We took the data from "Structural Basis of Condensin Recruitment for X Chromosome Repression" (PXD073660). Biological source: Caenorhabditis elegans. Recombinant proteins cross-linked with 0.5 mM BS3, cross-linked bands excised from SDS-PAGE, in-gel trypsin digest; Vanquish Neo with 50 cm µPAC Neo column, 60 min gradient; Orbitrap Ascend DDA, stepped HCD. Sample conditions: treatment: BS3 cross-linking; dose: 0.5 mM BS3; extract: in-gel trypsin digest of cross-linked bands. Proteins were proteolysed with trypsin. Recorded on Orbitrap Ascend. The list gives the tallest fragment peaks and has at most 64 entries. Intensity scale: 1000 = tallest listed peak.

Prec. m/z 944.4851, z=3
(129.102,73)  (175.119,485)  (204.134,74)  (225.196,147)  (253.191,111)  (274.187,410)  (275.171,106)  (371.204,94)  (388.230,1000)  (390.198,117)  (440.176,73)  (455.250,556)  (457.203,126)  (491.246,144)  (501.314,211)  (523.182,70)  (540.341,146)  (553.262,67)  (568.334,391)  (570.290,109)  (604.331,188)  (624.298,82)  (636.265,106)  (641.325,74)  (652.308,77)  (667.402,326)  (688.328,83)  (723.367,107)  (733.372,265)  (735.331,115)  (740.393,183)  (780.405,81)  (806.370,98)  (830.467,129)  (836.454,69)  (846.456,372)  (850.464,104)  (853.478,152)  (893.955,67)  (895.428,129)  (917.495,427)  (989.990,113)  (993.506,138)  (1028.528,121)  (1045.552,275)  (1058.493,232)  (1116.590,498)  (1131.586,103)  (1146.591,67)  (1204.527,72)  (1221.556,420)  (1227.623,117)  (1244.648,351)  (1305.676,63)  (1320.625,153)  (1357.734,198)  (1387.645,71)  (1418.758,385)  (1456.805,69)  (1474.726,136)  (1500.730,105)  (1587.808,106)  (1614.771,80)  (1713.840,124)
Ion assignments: 1116.590 y11 | 917.495 y9 | 846.456 y8 | 1244.648 y12 | 1045.552 y10 | 733.372 y7 | 1357.734 y13 | 604.331 y6 | 740.393 b8 | 853.478 b9 | 491.246 y5 | 993.506 b19++ | 1474.726 b14 | 457.203 b5 | 1028.528 y10-NH3 | 1227.623 y12-NH3 | 390.198 y4 | 989.990 y18++ | 570.290 b6 | 723.367 b8-NH3 | 275.171 y3 | 1587.808 b15 | 850.464 y16++ | 1131.586 y21++ | 688.328 b13++ | 624.298 b7-NH3 | 641.325 b7 | 204.134 y2 | 129.102 y1-H2O | 440.176 b5-NH3 | 523.182 internal-C(+47.98)QDK | 1456.805 y14 | 836.454 b9-NH3 | 893.955 b17++ | 553.262 b6-NH3
First choice: LNGGDIAVLC(+47.98)QDKVLQAQALELTDAGK - probable
Modified residues: trioxidation on C10; Chemical formula: C119H203N33O44S; Calculated monoisotopic mass: 2830.4382 Da; Error: -1.7 ppm; Explained intensity: 46%; Cleavages seen: 19 of 26; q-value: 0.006; From protein: Mitotic chromosome and X-chromosome-associated protein mix-1 (mix-1, Q09591); Location: 1186-1212